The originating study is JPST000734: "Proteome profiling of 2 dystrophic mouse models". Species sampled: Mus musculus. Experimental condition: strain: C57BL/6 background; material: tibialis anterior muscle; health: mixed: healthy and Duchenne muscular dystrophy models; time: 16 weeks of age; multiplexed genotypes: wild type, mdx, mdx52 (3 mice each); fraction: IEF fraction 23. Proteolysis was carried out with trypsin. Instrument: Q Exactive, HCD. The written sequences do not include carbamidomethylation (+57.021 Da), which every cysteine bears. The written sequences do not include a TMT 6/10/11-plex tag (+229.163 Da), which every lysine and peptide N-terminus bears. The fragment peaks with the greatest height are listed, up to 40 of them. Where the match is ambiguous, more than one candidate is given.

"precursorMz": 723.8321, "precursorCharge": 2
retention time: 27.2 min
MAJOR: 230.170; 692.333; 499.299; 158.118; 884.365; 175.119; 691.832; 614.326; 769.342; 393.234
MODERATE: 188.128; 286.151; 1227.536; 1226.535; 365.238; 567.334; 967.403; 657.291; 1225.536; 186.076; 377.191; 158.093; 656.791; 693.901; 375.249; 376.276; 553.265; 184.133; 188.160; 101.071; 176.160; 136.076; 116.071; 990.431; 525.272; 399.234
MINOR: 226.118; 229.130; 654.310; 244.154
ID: YCTDDM[+15.9949]LQR
Chance of being right: 0.99
Alternative assignments: -
Modified residues: oxidation on M6
Error: +1.0 ppm
Explained intensity: 68%
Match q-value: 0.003
Source protein: Putative pre-mRNA-splicing factor ATP-dependent RNA helicase DHX32 (Dhx32, Q8BZS9)
Measured neutral mass: 1445.650 Da
Order not fixed by the main ion series: M6-Q8
Ions assigned: [(230.17, "tag ion"), (692.33, "precursor-CH4SO 2+ 13C"), (499.30, "y4-CH4SO"), (884.37, "b5"), (175.12, "y1"), (691.83, "precursor-CH4SO 2+"), (614.33, "y5-CH4SO"), (769.34, "b4"), (393.23, "b1"), (286.15, "y2-NH3"), (365.24, "a1"), (967.40, "b6-CH4SO"), (158.09, "y1-NH3"), (553.27, "b2"), (101.07, "imm Q"), (136.08, "imm Y"), (990.43, "y8-CH4SO"), (525.27, "a2"), (399.23, "y3-NH3"), (654.31, "b3")]